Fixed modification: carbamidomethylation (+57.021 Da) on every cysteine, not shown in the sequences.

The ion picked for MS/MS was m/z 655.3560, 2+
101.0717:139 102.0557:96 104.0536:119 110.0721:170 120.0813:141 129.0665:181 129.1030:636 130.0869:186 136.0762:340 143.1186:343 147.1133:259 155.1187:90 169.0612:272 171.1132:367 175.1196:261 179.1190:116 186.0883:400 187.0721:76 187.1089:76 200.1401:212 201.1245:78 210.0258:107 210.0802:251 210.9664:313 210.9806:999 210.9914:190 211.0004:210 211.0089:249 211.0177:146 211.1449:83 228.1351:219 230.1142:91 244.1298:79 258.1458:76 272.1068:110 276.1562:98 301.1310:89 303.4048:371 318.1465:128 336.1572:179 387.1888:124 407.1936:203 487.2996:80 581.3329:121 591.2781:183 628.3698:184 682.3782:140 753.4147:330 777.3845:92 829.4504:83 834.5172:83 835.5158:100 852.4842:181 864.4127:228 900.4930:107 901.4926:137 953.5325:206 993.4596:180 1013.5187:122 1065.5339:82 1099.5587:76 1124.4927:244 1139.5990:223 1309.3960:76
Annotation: {"147.11": "y1+ +K", "581.33": "y5+", "682.38": "y6+ +T", "753.41": "y7+ +A", "852.48": "y8+ +V", "953.53": "y9+ +T", "1139.60": "y11+ +GE", "171.11": "b2+ +VA", "228.14": "b3+ +G", "129.10": "y1-H2O+", "130.09": "y1-NH3+", "143.12": "a2+", "200.14": "a3+", "230.11": "internal ATG", "387.19": "internal GETV", "102.06": "imm E", "136.08": "imm Y"}
Peptide candidates:
1) VAGETVATGTYLK, 0.99
Modified residues: none; Monoisotopic mass: 1308.6925 Da; Bond coverage: 8 of 12; From protein: RE13370p (Dmel\CG11370, Q9VNS3); Residues: 71-83; Organism: Drosophila melanogaster; Observed mass: 1308.697 Da; Cleavage: one end was not made by the enzyme; Order not fixed by the main ion series: V1-A2, G9-L12

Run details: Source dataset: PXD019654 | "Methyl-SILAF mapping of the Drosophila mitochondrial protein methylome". Organism: Drosophila melanogaster. The sample was digested using trypsin. For these spectra the fragmentation method was HCD.